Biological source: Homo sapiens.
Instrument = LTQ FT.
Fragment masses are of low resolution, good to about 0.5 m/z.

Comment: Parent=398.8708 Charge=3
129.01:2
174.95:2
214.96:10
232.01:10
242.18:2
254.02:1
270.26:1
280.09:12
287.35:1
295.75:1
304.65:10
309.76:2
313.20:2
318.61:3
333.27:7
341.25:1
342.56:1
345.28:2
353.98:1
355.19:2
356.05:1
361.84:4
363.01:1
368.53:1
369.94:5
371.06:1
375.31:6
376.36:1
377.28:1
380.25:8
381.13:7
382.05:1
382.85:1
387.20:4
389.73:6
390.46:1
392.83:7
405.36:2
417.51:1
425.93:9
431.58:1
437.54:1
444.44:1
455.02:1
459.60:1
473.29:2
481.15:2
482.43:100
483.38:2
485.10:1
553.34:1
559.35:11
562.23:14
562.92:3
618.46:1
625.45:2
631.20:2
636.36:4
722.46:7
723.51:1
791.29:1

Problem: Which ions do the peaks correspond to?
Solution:
b2 or y3^2: 232.01
y4^2: 280.09
b5-H2O^2: 309.76
b5^2: 318.61
y2: 333.27
y5^2: 361.84
y6^2: 425.93
b4: 473.29
y7^2: 482.43
y4: 559.35
y8^2: 562.23
b5: 636.36
y5: 722.46
y5 iso1: 723.51

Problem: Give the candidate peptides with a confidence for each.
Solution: AC(+57.02)LKYPEWK (99%)